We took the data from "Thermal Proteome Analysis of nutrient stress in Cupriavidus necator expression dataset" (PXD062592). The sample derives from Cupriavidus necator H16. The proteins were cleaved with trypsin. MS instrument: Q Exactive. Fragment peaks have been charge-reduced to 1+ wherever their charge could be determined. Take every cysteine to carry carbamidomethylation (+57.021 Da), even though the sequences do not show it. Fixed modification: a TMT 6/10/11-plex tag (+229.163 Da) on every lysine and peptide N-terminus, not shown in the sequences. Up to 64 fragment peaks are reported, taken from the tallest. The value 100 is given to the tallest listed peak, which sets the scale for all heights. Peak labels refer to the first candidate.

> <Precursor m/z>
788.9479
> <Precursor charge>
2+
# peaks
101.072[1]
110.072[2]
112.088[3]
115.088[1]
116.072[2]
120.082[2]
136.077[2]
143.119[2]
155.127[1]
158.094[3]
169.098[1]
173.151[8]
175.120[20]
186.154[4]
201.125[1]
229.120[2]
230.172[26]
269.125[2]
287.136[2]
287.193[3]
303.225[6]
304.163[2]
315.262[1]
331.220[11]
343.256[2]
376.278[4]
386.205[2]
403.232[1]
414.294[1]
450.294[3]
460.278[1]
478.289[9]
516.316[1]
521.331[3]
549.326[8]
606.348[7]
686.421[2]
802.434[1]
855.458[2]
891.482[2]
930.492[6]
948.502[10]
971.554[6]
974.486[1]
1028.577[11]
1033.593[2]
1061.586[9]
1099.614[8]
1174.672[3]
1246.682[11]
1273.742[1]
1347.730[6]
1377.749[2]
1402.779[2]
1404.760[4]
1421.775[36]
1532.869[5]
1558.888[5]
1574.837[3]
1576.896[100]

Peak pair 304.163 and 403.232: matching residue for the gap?
The distance between the peaks is 99.069, which fits the residue mass of valine (V), 99.068.

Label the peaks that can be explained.
- y1, 175.12
- y2, 304.16
- y3, 403.23
- y4, 516.32
- y6, 686.42
- y9, 971.55
- y10, 1028.58
- y11, 1099.61
- y12, 1246.68
- b1, 331.22
- b2, 478.29
- b3, 549.33
- b4, 606.35
- b7, 891.48
- b8, 948.50
- b9, 1061.59
- b10, 1174.67
- b11, 1273.74
- b12, 1402.78
- y1-NH3, 158.09
- y2-NH3, 287.14
- y3-NH3, 386.21
- b2-H2O, 460.28
- b8-H2O, 930.49
- a1, 303.23
- a2, 450.29
- a3, 521.33
- a9, 1033.59
- precursor, 1576.90
- R-NH3 immonium, 112.09
- F immonium, 120.08
- whole tag, 230.17

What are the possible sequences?
  TFAGPSTGIIVER	0.99

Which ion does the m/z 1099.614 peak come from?
m/z 1099.614, ion y11, the last 11 residues (AGPSTGIIVER), charge 1+.